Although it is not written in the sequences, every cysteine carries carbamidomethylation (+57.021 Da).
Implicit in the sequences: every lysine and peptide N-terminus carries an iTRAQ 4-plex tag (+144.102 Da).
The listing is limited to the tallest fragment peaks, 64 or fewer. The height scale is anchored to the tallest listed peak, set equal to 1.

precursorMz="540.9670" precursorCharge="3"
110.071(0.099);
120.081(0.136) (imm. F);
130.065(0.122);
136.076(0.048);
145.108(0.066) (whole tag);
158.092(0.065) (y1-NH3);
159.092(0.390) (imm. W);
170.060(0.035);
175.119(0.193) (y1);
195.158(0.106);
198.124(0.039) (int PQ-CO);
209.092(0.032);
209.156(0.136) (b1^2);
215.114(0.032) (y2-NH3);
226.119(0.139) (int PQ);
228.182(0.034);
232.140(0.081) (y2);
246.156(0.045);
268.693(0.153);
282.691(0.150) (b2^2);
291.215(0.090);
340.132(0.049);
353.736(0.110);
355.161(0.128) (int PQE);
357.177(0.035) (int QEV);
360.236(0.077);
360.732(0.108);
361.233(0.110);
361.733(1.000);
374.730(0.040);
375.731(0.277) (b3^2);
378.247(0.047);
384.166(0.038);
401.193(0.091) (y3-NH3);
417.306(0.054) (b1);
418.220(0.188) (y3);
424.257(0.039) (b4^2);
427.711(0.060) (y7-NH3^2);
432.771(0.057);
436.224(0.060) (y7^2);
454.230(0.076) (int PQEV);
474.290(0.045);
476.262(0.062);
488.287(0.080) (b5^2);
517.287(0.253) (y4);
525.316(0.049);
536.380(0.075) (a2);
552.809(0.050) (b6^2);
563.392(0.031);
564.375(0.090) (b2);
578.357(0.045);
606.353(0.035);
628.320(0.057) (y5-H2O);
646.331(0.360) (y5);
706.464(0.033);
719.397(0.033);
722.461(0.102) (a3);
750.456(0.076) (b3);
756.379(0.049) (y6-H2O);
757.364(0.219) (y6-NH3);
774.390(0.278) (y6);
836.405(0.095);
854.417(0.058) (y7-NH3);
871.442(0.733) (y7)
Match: KFWPQEVWGR
Confidence: very high
Mods: only the fixed ones | Monoisotopic mass: 1619.8816 Da | Intensity explained: 63% | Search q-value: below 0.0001 | Observed mass: 1619.879 Da

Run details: The sample comes from Mus musculus. The enzyme used for digestion was trypsin. Acquired on Q Exactive.